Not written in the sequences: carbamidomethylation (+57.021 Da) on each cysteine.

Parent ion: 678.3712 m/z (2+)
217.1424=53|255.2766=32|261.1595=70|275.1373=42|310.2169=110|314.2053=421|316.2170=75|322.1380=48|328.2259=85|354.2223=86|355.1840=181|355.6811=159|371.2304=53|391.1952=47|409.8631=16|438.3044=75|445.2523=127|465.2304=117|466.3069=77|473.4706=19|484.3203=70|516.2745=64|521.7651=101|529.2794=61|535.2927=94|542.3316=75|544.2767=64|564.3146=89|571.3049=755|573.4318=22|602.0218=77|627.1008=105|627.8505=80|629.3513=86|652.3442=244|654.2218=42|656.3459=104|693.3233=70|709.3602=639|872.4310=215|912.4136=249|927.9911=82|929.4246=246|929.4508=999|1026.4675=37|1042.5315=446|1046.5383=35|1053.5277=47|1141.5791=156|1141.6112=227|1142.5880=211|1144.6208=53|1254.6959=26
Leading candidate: TIVLGYGGYEKR (99%)
Error: +2.5 ppm
Explained intensity: 63%
Backbone bonds with an ion: 8 of 11
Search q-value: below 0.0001
Peak labels: y5 652.3442; y6 709.3602; y6 2+ 355.1840; y7 872.4310; y8 929.4508; y8 2+ 465.2304; y9 1042.5315; y9 2+ 521.7651; y10 1141.6112; y10 2+ 571.3049; y11 1254.6959; y11 2+ 627.8505; b3 314.2053; b5 484.3203; b10 1053.5277; y8-NH3 912.4136; b5-H2O 466.3069

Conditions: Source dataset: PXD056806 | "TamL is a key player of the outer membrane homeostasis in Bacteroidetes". The analysed material came from Flavobacterium johnsoniae. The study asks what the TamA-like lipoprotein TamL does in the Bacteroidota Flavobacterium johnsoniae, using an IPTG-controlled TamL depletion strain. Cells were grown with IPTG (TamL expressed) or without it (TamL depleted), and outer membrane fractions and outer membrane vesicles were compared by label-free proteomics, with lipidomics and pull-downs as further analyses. The protease used was trypsin. Spectra were acquired on timsTOF Pro.